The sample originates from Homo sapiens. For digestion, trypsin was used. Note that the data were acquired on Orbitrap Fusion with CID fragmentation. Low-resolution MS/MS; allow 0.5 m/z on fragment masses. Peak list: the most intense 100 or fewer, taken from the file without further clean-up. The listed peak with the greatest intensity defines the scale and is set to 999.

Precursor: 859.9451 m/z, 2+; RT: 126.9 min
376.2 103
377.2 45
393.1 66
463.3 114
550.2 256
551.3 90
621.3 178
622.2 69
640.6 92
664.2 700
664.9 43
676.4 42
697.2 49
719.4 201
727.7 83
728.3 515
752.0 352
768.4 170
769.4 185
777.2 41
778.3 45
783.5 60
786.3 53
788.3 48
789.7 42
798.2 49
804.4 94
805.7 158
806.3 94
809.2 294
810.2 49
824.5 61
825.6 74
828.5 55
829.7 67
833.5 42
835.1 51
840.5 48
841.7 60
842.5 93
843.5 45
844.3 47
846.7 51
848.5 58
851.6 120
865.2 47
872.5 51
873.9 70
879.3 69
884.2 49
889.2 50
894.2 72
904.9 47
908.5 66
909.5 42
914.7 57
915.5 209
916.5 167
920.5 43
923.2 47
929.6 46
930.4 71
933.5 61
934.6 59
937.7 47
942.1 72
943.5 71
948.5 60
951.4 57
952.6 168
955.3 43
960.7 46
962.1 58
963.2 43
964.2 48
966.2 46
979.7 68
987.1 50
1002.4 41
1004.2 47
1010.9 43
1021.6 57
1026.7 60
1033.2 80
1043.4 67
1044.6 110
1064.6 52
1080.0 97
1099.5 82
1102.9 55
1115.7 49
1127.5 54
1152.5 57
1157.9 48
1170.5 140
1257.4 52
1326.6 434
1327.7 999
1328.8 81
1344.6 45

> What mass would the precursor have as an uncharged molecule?
Take the m/z, subtract 1.00728, multiply what remains by 2, and you get 1717.876 Da.

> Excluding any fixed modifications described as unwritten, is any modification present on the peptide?
Yes. What should be reported: a TMT 6/10/11-plex tag on K12.

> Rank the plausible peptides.
TYQPWQFFASSK(+229.16)
Conf.: very strong, 99%

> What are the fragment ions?
376.2 -> y1 | 393.1 -> b3 | 463.3 -> y2 | 550.2 -> y3 | 551.3 -> y3 M+1 | 621.3 -> y4 | 622.2 -> y4 M+1 | 664.2 -> y9(2+) | 676.4 -> b5 | 728.3 -> y10(2+) | 768.4 -> y5 | 786.3 -> b6-H2O | 804.4 -> b6 | 809.2 -> y11(2+) | 915.5 -> y6 | 951.4 -> b7 | 1152.5 -> b9-NH3 | 1326.6 -> y9

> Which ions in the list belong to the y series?
y1, y2, y3, y4, y5, y6, y9, y10 and y11.

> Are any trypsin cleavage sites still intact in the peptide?
Count: 0.

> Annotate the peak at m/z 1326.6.
The peak at m/z 1326.6 is the ion y9, which here means the last 9 residues (PWQFFASSK), charge 1+.

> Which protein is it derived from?
Laminin subunit alpha-5 (LAMA5, O15230), residues 181 to 192.